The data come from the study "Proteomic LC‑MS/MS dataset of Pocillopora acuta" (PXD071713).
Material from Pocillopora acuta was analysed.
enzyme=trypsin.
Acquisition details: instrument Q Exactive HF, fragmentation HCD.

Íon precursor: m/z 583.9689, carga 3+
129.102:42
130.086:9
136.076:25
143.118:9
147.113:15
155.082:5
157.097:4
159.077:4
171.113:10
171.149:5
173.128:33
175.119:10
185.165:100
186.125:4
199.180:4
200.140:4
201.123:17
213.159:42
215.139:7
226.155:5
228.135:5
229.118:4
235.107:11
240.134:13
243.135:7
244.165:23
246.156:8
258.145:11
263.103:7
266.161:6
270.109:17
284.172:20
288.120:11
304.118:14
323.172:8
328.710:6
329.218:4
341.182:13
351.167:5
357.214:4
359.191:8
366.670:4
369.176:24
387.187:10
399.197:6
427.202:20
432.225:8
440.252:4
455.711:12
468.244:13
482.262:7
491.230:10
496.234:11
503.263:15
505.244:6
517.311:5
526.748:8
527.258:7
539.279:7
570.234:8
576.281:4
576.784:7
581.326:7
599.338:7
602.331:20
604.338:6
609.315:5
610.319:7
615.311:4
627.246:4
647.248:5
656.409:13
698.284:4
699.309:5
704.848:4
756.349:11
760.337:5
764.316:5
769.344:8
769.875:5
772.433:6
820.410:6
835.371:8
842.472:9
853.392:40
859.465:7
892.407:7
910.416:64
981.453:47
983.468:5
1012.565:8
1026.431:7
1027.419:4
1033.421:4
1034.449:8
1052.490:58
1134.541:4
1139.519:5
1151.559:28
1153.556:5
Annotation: y1+ 147.11 | y2+ 284.17 | y3+ 399.20 | y6+ 756.35 | y7+ 853.39 | y7++ 427.20 | y8+ 910.42 | y8++ 455.71 | y9+ 981.45 | y9++ 491.23 | y10+ 1052.49 | y10++ 526.75 | y11+ 1151.56 | y11++ 576.28 | y14++ 704.85 | b2+ 213.16 | b6+ 599.34 | y1-H2O+ 129.10 | y1-NH3+ 130.09 | y2-H2O+ 266.16 | y8-H2O+ 892.41 | y11-NH3+ 1134.54 | b5-H2O+ 482.26 | b6-H2O+ 581.33 | a2+ 185.17 | VA-CO internal 143.12 | GP internal 155.08 | GT internal 159.08 | VA internal 171.11 | TV-CO internal 173.13 | TV internal 201.12 | LE-CO internal 215.14 | GTV-H2O internal 240.13 | LE internal 243.14 | GTV internal 258.15 | EGT-H2O internal 270.11 | EGT internal 288.12 | GTVV internal 357.21 | EGTV internal 387.19 | PGNWD internal 570.23
Call: VLEGTVVAAGPGNWDHK
Probability: 0.99
Modifications: none
Formula: C78H120N22O24
Calculated mass: 1748.8846 Da
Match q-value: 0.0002
Observed mass: 1748.885 Da